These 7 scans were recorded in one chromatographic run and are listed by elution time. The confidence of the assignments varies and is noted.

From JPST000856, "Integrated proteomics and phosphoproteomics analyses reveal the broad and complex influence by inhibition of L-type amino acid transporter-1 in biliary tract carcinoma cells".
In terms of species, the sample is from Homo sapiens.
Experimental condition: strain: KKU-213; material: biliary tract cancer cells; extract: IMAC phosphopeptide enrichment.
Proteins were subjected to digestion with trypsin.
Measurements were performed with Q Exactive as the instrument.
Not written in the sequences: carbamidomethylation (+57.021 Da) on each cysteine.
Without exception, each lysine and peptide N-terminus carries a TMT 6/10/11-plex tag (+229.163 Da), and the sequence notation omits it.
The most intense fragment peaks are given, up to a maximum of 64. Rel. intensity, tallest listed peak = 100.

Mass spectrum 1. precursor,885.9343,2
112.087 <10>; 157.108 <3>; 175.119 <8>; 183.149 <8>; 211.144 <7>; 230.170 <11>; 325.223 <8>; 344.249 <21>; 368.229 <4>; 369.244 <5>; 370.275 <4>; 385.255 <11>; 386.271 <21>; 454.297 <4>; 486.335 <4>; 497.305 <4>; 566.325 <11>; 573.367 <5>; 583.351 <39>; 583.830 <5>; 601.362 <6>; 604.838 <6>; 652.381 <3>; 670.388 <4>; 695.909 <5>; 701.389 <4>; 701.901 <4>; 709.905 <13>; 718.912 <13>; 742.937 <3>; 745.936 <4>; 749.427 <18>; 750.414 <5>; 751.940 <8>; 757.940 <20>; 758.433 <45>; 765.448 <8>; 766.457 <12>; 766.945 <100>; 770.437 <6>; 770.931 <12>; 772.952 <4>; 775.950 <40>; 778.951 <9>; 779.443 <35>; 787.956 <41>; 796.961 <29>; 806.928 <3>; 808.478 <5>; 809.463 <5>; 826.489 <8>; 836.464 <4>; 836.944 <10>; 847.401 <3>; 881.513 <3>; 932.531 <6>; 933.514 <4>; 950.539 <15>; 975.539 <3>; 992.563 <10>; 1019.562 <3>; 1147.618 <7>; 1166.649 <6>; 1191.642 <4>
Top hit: RQS(+79.97)PS(+79.97)PSTRPIR (90%)
Labelled peaks: 583.351 -> b3-H3PO4+, 386.271 -> b1+, 385.255 -> y3+, 230.170 -> intact tag, 112.087 -> R-NH3 immonium, 992.563 -> y9-H3PO4+, 836.944 -> parent-H3PO4++, 826.489 -> y7+, 175.119 -> y1+, 809.463 -> y7-NH3+, 808.478 -> y7-H2O+, 497.305 -> b2-NH3+, 368.229 -> y3-NH3+, 486.335 -> a2+, 847.401 -> b5-H3PO4+, 157.108 -> y1-H2O+

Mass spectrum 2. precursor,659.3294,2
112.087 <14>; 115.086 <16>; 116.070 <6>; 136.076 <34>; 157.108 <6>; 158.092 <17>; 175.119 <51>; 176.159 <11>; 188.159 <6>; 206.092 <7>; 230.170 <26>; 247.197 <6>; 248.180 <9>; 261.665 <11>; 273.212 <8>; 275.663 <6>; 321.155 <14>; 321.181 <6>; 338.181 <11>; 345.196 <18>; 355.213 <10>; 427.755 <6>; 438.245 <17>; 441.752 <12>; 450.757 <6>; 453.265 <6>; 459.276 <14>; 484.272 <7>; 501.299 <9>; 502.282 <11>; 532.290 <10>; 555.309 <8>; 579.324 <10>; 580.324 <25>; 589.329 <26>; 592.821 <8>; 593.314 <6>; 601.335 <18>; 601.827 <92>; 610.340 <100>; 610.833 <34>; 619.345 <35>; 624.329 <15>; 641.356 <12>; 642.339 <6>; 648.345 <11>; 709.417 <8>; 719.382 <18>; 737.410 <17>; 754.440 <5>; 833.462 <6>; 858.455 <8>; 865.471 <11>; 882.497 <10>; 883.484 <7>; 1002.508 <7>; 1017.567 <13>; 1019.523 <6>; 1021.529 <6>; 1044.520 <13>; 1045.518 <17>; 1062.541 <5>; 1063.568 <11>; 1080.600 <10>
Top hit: DRAS(+79.97)LQYR (99%)
Labelled peaks: 610.340 -> parent-H3PO4++, 175.119 -> y1+, 136.076 -> Y immonium, 230.170 -> intact tag, 719.382 -> y6-H3PO4+, 345.196 -> b1+, 438.245 -> y7-H3PO4++, 158.092 -> y1-NH3+, 112.087 -> R-NH3 immonium, 321.155 -> y2-NH3+, 441.752 -> b6-H3PO4++, 641.356 -> b4-H3PO4+, 648.345 -> y5-H3PO4+, 338.181 -> y2+, 882.497 -> b6-H3PO4+, 579.324 -> y4+, 501.299 -> b2+, 555.309 -> b3-NH3+, 484.272 -> b2-NH3+, 321.181 -> b4-H3PO4++, 157.108 -> y1-H2O+, 754.440 -> b5-H3PO4+

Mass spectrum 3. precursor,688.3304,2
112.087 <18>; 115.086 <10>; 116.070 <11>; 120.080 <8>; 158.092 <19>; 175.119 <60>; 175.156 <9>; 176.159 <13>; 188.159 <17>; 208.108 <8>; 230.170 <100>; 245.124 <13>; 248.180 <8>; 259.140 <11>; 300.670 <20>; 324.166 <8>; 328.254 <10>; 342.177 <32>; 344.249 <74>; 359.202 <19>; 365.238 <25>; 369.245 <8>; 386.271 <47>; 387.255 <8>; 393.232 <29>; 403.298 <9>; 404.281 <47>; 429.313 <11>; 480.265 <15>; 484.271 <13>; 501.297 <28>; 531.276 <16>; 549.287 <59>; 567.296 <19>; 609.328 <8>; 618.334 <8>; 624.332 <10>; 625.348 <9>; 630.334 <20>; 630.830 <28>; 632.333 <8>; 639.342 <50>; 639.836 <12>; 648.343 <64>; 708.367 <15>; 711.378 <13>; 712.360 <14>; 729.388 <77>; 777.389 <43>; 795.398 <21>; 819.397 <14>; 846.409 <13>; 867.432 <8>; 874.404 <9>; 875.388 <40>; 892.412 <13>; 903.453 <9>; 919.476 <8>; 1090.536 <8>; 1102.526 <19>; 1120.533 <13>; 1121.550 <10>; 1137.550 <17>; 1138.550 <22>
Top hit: YSS(+79.97)PPASTTR (90%)
Labelled peaks: 230.170 -> intact tag, 729.388 -> y7+, 175.119 -> y1+, 549.287 -> b3-H3PO4+, 639.342 -> parent-H3PO4++, 393.232 -> b1+, 365.238 -> a1+, 158.092 -> y1-NH3+, 359.202 -> y3-H2O+, 112.087 -> R-NH3 immonium, 480.265 -> b2+, 712.360 -> y7-NH3+, 711.378 -> y7-H2O+, 259.140 -> y2-NH3+, 632.333 -> y6+

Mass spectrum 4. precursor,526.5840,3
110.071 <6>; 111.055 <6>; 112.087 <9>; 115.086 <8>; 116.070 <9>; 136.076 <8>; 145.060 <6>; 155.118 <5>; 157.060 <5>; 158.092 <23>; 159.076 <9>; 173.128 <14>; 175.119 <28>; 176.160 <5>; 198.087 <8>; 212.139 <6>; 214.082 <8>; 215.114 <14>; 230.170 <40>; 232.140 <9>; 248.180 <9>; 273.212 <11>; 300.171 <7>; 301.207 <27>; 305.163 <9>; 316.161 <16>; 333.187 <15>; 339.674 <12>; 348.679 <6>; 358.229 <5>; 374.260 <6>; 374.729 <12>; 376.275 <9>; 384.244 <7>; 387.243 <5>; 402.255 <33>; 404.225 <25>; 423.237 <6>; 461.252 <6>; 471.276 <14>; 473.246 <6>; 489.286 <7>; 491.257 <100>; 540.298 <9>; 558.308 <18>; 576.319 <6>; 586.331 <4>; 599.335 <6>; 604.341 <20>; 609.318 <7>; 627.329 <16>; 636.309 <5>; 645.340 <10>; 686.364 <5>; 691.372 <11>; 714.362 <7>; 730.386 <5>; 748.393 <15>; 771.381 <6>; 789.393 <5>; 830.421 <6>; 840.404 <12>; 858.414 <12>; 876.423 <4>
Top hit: ATSSS(+79.97)SGSLSATGR (45%); ATSSSS(+79.97)GSLSATGR (45%); ATSS(+79.97)SSGSLSATGR (5%)
Same sequence; the site is what is uncertain.
Labelled peaks under the best match: 491.257 -> y5+, 230.170 -> intact tag, 402.255 -> b2+, 175.119 -> y1+, 301.207 -> b1+, 404.225 -> y4+, 158.092 -> y1-NH3+, 604.341 -> y6+, 558.308 -> b4-H2O+, 316.161 -> y3-NH3+, 333.187 -> y3+, 748.393 -> y8+, 471.276 -> b3-H2O+, 215.114 -> y2-NH3+, 273.212 -> a1+, 691.372 -> y7+, 645.340 -> b5-H3PO4+, 112.087 -> R-NH3 immonium, 232.140 -> y2+, 159.076 -> internal SA, 489.286 -> b3+, 384.244 -> b2-H2O+, 374.260 -> a2+, 473.246 -> y5-H2O+, 145.060 -> internal SG, 576.319 -> b4+, 789.393 -> b7-H3PO4+, 730.386 -> y8-H2O+, 876.423 -> b8-H3PO4+, 586.331 -> y6-H2O+

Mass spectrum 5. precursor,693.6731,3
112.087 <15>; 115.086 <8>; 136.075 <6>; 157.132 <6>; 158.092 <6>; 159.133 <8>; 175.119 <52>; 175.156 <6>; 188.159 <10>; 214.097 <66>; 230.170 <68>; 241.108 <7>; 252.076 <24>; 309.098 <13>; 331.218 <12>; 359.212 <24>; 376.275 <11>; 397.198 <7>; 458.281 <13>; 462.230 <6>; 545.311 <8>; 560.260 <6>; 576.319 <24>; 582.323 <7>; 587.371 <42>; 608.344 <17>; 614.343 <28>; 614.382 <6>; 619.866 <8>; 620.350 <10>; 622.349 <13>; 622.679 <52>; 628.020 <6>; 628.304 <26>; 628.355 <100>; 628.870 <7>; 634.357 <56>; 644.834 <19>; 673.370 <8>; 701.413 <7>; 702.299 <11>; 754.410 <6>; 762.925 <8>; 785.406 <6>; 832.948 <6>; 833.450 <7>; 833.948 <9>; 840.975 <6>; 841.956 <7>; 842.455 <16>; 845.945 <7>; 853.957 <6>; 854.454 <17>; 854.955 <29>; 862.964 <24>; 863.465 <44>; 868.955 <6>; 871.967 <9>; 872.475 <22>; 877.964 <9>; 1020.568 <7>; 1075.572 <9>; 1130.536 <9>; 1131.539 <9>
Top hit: EVSQS(+79.97)RKPS(+79.97)ASER (85%)
Labelled peaks: 230.170 -> intact tag, 175.119 -> y1+, 628.304 -> y6-H3PO4+, 359.212 -> b1+, 112.087 -> R-NH3 immonium, 458.281 -> b2+, 331.218 -> a1+, 673.370 -> b4+, 545.311 -> b3+, 462.230 -> y4+, 158.092 -> y1-NH3+

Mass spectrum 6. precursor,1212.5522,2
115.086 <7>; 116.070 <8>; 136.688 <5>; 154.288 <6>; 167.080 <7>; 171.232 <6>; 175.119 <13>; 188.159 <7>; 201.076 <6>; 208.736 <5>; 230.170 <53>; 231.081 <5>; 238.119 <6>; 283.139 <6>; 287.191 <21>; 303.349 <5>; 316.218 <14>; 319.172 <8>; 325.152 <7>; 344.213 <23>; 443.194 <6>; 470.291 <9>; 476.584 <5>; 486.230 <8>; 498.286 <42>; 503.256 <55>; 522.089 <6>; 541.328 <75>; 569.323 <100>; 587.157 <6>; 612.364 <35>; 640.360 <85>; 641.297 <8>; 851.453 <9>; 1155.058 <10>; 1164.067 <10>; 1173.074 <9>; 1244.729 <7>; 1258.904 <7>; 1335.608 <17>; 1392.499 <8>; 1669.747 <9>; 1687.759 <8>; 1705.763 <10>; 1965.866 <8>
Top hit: GGPGAAPGGAS(+79.97)PASSSSAASSPSSGR (90%)
Labelled peaks: 569.323 -> b5+, 640.360 -> b6+, 541.328 -> a5+, 503.256 -> y5+, 230.170 -> intact tag, 498.286 -> b4+, 612.364 -> a6+, 344.213 -> b2+, 287.191 -> b1+, 1335.608 -> y15+, 316.218 -> a2+, 175.119 -> y1+, 851.453 -> b9+, 470.291 -> a4+, 319.172 -> y3+, 486.230 -> y5-NH3+, 283.139 -> internal GPGA

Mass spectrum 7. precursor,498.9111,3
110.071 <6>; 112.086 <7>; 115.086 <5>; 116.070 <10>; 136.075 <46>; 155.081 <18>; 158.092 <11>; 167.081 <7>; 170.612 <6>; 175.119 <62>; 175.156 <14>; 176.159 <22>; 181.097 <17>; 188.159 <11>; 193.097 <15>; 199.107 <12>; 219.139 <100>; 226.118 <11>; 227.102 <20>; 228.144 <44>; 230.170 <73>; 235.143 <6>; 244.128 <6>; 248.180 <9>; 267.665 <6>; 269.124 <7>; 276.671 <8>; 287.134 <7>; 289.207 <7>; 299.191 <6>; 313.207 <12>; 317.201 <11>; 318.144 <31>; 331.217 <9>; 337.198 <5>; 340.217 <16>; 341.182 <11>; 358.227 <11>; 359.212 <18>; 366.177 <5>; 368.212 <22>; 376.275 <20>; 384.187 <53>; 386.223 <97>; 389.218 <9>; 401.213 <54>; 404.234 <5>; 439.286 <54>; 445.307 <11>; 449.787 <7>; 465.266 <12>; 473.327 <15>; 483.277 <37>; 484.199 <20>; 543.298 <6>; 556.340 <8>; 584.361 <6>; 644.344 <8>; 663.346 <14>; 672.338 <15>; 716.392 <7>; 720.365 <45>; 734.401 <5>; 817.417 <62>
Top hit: SS(+79.97)PPPGYVPER (98%)
Labelled peaks: 386.223 -> b2-H3PO4+, 230.170 -> intact tag, 817.417 -> y7+, 175.119 -> y1+, 401.213 -> y3+, 384.187 -> y3-NH3+, 136.075 -> Y immonium, 720.365 -> y6+, 483.277 -> b3-H3PO4+, 318.144 -> internal PGY, 484.199 -> b2+, 227.102 -> internal PE, 155.081 -> internal PG, 663.346 -> y5+, 199.107 -> internal PE-CO, 317.201 -> b1+, 158.092 -> y1-NH3+, 289.207 -> a1+, 287.134 -> y2-NH3+, 112.086 -> R-NH3 immonium, 734.401 -> b6-H3PO4+